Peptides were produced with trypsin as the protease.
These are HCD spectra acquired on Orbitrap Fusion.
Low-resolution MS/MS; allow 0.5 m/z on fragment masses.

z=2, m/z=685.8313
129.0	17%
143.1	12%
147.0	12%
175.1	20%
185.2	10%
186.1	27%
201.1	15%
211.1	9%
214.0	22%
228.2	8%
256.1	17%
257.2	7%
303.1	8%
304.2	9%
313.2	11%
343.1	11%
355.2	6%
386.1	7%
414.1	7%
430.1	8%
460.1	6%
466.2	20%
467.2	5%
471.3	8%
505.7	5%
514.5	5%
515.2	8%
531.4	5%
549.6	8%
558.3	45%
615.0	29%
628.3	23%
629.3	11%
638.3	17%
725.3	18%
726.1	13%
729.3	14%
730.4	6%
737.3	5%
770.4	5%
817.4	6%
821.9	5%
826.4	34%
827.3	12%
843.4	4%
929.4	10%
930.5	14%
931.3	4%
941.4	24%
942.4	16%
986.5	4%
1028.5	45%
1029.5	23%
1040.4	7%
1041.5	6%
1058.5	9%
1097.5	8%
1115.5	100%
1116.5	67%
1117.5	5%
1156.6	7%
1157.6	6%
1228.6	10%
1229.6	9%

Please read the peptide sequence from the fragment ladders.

Converting the precursor at m/z 685.8313 (2+) to neutral mass gives 1369.648 Da.

y ladder, starting at 19.018 for water plus a proton, read from the C-terminus:
y1 175.1: +156.1 = R
y2 303.1: +128.0 = K/Q
y3 466.2: +163.1 = Y
y5 638.3: +172.1 = a gap that fits A + T, or D + G (order open)
y6 725.3: +87.0 = S
y7 826.4: +101.1 = T
y8 941.4: +115.0 = D
y9 1028.5: +87.1 = S
y10 1115.5: +87.0 = S
y11 1228.6: +113.1 = L/I
Beyond the last y ion, up to the whole peptide (MH+): 142.1 = a mass that would fit A + A

In the b series, reading runs from the N-terminus and begins at a proton (1.007):
b2 143.1: +142.1 = a mass that would fit A + A
b3 256.1: +113.0 = L/I
b4 343.1: +87.0 = S
b5 430.1: +87.0 = S

That gives (142.1 Da)LSSDTS(172.1 Da)Y(K/Q)R; these steps do not settle the rest. Any L could be I.

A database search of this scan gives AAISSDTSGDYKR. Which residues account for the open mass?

The gap of 142.1 is AA, calculated 142.074.
The gap of 172.1 is GD, calculated 172.048.
Whole peptide: calculated 1369.647 Da, measured 1369.648.

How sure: 99%
Annotated peaks:
* 1115.5 = y10
* 1116.5 = y10 13C
* 1028.5 = y9
* 558.3 = y10^2
* 826.4 = y7
* 615.0 = y11^2
* 941.4 = y8
* 628.3 = b7-H2O
* 1029.5 = y9 13C
* 466.2 = y3
* 175.1 = y1
* 725.3 = y6
* 638.3 = y5
* 256.1 = b3
* 942.4 = y8 13C
* 143.1 = b2
* 827.3 = y7 13C
* 343.1 = b4
* 629.3 = b7-H2O 13C
* 1228.6 = y11
* 1229.6 = y11 13C
* 515.2 = y9^2
* 228.2 = a3
* 1097.5 = y10-H2O
* 303.1 = y2
* 430.1 = b5
* 471.3 = y8^2
* 1040.4 = a11
* 505.7 = y9-H2O^2
* 467.2 = y3 13C